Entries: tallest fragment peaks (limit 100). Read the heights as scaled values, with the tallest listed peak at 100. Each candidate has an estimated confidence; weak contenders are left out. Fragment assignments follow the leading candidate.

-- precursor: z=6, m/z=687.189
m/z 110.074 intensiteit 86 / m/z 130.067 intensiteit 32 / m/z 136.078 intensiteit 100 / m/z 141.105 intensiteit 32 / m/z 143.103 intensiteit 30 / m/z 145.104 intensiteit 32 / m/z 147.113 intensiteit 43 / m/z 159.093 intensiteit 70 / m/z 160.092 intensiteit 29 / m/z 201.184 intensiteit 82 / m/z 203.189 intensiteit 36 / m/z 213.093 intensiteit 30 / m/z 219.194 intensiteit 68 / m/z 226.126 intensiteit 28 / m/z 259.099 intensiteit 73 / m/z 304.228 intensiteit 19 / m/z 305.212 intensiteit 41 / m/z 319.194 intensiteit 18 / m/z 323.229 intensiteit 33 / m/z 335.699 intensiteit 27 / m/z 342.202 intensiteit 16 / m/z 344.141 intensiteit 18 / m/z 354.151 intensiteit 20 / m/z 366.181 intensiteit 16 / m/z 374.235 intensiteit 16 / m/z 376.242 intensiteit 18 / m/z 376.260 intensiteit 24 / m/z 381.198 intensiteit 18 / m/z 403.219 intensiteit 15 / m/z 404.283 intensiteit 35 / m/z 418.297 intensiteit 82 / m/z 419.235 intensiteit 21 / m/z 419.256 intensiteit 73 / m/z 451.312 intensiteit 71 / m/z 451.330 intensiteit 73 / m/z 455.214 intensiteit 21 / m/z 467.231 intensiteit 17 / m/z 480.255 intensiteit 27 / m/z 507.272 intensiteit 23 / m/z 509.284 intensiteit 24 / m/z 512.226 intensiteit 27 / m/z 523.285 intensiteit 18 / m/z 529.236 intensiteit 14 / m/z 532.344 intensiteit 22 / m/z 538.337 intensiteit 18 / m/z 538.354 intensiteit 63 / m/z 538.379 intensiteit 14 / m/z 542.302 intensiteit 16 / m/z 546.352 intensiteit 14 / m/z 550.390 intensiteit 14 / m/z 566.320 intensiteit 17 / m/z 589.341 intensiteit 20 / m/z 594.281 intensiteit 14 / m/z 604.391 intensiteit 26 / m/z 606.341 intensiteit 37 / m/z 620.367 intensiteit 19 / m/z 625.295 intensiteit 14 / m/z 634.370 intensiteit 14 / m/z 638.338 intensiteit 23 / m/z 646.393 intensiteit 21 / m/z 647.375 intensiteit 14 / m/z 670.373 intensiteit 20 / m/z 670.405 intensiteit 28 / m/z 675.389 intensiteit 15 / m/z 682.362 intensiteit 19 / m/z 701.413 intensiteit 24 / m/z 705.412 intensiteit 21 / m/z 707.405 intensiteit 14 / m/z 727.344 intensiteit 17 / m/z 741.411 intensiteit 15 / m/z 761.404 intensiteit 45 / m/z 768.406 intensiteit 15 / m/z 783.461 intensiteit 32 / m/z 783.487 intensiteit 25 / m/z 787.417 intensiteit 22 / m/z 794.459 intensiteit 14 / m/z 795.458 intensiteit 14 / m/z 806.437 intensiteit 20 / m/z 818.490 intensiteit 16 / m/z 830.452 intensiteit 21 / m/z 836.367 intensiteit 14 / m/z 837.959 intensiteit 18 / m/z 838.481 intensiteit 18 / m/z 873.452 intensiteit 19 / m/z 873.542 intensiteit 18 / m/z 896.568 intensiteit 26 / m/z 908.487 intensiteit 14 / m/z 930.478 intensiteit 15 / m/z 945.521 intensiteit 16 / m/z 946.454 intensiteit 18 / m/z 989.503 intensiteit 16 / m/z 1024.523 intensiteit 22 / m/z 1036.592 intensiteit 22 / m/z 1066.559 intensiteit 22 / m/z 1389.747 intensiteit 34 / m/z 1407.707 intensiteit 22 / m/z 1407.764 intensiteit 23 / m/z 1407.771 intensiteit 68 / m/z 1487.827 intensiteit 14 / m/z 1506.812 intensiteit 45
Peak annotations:
- 451.312: y(1)
- 538.354: y(2)
- 701.413: y(3)
- 830.452: y(4)
- 418.297: b(1)
- 670.373: b(3)
- 335.699: b(3)++
- 783.461: b(4)
- 896.568: b(5)
- 1407.764: b(10)
- 1506.812: b(11)
- 837.959: b(13)++
- 342.202: y(3)-H2O++
- 1036.592: b(7)-H2O
- 1389.747: b(10)-H2O
- 136.078: immonium Y
- 159.093: immonium W
- 305.212: intact tag
Interpretation: [+304.2054]-IHDLIGTHTDVPAPDMGTGPQTMAWILDEYSK[+304.2054]
Assignment confidence: 0.90
Intensity explained: 26% | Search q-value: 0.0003 | Protein: Glutamate dehydrogenase (GDH1, A0A142F3D2) | Residues: 128-159 | Precursor neutral mass: 4117.090 Da | Stretches of unproven order: H2-D3, G6-D10, P12-A13, P14-D28

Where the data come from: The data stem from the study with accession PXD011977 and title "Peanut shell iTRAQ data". Species: Arachis hypogaea. Experimental condition: run type: fraction series; material: shell; extract: high-pH reversed-phase peptide fraction; itraq channels: mixed treatment conditions. Protein digestion was performed with trypsin. Instrument used: TripleTOF 5600.